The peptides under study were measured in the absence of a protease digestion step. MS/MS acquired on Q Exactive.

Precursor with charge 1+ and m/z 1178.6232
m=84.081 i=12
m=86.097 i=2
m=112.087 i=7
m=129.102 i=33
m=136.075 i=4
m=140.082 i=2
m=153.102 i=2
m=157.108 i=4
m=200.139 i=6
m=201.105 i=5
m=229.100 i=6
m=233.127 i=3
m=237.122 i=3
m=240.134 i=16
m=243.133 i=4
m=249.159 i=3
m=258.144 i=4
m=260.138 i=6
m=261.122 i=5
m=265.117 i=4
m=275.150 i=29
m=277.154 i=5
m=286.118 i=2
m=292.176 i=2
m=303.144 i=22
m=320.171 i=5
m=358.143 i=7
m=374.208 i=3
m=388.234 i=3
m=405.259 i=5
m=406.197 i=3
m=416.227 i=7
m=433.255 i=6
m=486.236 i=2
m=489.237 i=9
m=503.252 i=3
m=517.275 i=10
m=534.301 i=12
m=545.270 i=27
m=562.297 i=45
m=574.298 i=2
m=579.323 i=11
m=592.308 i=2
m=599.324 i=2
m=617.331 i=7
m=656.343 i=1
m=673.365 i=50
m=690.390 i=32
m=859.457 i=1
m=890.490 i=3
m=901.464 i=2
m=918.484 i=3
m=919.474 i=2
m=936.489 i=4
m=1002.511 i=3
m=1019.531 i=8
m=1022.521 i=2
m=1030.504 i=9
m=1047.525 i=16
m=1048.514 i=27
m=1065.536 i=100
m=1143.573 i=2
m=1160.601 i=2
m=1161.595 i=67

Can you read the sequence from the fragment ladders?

The neutral mass calculated from the precursor m/z 1178.6232 and charge 1+ is 1177.616 Da.

Reading the y ions from the C-terminus, with water plus a proton (19.018) as the start:
y? 489.237: +470.219 = an unassigned stretch
y? 617.331: +128.094 = K
y? 859.457: +242.126 = possibly E + L/I, or K + N (order not shown)
y? 1022.521: +163.064 = Y
Final y -> MH+: 156.10 = R

b-ion ladder, read starting at the N-terminus, from a single proton (1.007):
b2 320.171: +319.164 = possibly R + Y (order not shown)
b3 433.255: +113.084 = L/I
b4 562.297: +129.042 = E
b5 690.390: +128.093 = K
b7 918.484: +228.094 = possibly D + L/I, or E + V, or M + P, or N + N (order not shown)
b8 1047.525: +129.041 = E
Difference between MH+ less water and the last b ion: 113.09 = L/I

Sequence with mass gaps: RYLEK<228.094>EL. Any L could be I.

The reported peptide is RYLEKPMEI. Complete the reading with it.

228.094 = PM (calculated 228.093)
The peptide's calculated mass is 1177.617 Da.

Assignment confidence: confident
Peak assignments:
1161.595,p-NH3
673.365,b5-NH3
562.297,b4
690.390,b5
545.270,b4-NH3
1047.525,b8
240.134,internal EK-H2O
84.081,immonium K-NH3
534.301,a4
489.237,y4
1030.504,b8-NH3
1019.531,a8
112.087,immonium R-NH3
358.143,internal PME
617.331,y5
433.255,b3
229.100,internal PM
277.154,internal YL
405.259,a3
201.105,internal PM-CO
320.171,b2
243.133,y2-H2O
136.075,immonium Y
258.144,internal EK
249.159,internal YL-CO
406.197,internal YLE
890.490,a7
918.484,b7
292.176,a2
486.236,internal EKPM
599.324,y5-H2O
86.097,immonium L/I
901.464,b7-NH3
1160.601,p-H2O
1022.521,y8
859.457,y7